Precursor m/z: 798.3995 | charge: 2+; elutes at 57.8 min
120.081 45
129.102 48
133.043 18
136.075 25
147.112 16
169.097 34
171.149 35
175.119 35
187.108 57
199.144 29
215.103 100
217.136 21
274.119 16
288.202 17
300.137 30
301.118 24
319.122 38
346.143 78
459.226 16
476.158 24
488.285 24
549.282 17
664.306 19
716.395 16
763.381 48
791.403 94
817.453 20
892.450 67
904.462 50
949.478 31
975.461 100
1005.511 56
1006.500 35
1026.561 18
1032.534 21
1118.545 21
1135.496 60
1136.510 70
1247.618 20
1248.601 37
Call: GSFPAMITPAYQNAK - 60%
Measured neutral mass: 1594.784 Da
Labelled peaks:
120.081,immonium F
129.102,y1-H2O
136.075,immonium Y
147.112,y1
274.119,b3-H2O
791.403,y7
892.450,y8
1118.545,b11-H2O
Probable second peptide in the scan: DVMIC[+57.0215]PDTSLEDAK [z=2] - b2 215.103, b3 346.143, b4 459.226, y7 763.381, y9 975.461, y10 1135.496

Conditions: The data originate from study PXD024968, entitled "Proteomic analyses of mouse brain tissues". The sample was taken from Mus musculus. Peptides were produced with trypsin as the protease. The spectra come from Q Exactive HF, and fragmentation was by HCD.